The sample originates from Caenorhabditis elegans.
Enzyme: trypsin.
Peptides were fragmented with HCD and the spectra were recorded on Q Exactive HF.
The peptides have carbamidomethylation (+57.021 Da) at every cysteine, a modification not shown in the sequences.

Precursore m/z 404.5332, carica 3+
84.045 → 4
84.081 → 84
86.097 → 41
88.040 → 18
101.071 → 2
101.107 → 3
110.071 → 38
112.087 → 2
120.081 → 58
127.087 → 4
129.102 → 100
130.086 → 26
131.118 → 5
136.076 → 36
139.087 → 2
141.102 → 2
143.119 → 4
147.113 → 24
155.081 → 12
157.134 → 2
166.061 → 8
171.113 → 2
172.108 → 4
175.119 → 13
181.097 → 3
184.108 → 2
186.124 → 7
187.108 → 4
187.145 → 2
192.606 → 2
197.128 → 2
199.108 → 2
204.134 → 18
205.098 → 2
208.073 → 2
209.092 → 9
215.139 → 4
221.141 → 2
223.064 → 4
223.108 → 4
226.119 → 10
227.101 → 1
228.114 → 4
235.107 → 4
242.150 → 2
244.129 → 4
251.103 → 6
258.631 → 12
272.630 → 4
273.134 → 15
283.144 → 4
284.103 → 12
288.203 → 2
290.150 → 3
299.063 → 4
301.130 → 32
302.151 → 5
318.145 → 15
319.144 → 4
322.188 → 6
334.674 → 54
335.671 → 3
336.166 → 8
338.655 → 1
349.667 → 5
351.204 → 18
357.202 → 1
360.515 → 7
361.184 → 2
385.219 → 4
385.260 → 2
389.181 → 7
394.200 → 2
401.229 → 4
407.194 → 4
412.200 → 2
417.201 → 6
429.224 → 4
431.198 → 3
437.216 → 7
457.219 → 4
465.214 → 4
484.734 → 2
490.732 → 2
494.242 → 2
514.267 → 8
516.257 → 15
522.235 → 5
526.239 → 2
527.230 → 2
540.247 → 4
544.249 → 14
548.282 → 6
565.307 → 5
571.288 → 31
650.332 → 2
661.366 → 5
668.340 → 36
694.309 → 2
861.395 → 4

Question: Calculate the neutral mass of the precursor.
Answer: 1210.578 Da, which is the difference m/z − 1.00728 multiplied by 3.

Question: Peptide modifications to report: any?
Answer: No, there is none to report.

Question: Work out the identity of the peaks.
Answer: [(147.11, "y1 +K"), (204.13, "y2 +G"), (351.20, "y3 +F"), (514.27, "y4 +Y"), (571.29, "y5 +G"), (668.34, "y6 +P"), (334.67, "y6(2+)"), (484.73, "y8(2+) +YH"), (244.13, "b2 +DK"), (407.19, "b3 +Y"), (544.25, "b4 +H"), (272.63, "b4(2+)"), (349.67, "b6(2+) +PG"), (861.40, "b7 +Y"), (431.20, "b7(2+)"), (129.10, "y1-18"), (130.09, "y1-17"), (186.12, "y2-18"), (187.11, "y2-17"), (226.12, "b2-18"), (227.10, "b2-17"), (389.18, "b3-18"), (526.24, "b4-18"), (527.23, "b4-17"), (88.04, "a1"), (516.26, "a4"), (127.09, "int PG-28"), (155.08, "int PG"), (205.10, "int FG"), (273.13, "int YH-28"), (301.13, "int YH"), (318.15, "int PGY"), (429.22, "int KYH"), (465.21, "int PGYF"), (522.24, "int PGYFG"), (84.08, "Imm-K-17"), (101.11, "Imm-K"), (110.07, "Imm-H"), (120.08, "Imm-F"), (136.08, "Imm-Y")]

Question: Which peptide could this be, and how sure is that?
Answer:
1. DKYHPGYFGK (99%)